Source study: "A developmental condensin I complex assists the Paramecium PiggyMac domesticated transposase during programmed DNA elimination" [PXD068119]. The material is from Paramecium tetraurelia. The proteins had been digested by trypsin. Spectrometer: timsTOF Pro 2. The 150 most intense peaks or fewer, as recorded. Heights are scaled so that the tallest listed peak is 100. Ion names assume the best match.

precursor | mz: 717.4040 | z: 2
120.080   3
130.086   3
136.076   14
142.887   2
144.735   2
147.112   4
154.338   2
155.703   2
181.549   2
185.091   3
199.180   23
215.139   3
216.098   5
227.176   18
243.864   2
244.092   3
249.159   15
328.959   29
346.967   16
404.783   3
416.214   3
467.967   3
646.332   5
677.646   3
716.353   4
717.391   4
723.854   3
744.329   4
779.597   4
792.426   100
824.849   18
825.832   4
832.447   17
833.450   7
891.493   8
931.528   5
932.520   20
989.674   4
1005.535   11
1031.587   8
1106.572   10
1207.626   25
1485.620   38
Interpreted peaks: 147.112 y1 +K | 792.426 y7 | 891.493 y8 +V | 1005.535 y9 +N | 1106.572 y10 +T | 1207.626 y11 +T | 227.176 b2 +LL | 130.086 y1-NH3 | 199.180 a2 | 215.139 int LT | 216.098 int TN | 416.214 int TTNV | 136.076 immonium Y
Putative IDs:
* LLTTNVPYNATVK [0.99]
Formula: C65H108N16O20
Calculated mass: 1432.7926 Da
Error: +0.6 ppm
Share of listed intensity explained: 49%
From protein: Peptidase M20 dimerisation domain-containing protein (GSPATT00008688001, A0CN80)
Position in protein: 363-375
Precursor neutral mass: 1432.793 Da
Order not shown by the fragments: P7-V12